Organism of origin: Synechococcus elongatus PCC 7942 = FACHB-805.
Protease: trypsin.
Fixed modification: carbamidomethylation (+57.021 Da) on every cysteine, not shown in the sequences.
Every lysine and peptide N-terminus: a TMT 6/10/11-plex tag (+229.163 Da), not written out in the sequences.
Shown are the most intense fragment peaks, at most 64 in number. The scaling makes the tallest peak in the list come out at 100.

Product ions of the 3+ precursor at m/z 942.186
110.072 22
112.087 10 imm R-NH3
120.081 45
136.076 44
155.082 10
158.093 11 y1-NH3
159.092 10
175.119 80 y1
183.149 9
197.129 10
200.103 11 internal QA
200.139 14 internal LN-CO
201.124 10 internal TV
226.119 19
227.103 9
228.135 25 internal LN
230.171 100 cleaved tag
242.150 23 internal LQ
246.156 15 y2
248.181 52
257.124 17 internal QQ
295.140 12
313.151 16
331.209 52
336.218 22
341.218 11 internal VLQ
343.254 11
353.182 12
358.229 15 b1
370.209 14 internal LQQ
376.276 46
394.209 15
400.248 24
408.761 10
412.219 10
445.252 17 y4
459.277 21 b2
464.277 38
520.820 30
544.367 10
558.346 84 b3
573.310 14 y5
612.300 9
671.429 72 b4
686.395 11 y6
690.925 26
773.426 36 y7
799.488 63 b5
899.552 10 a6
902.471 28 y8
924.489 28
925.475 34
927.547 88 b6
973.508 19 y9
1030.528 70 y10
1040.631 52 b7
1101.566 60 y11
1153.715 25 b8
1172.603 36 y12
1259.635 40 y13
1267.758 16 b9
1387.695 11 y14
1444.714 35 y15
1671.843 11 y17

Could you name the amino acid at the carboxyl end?
R = arginine.

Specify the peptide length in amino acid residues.
It has 25 residues.

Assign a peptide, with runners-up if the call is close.
1) QTVLQQLLNLGQSAAGAESLQAQAR, very strong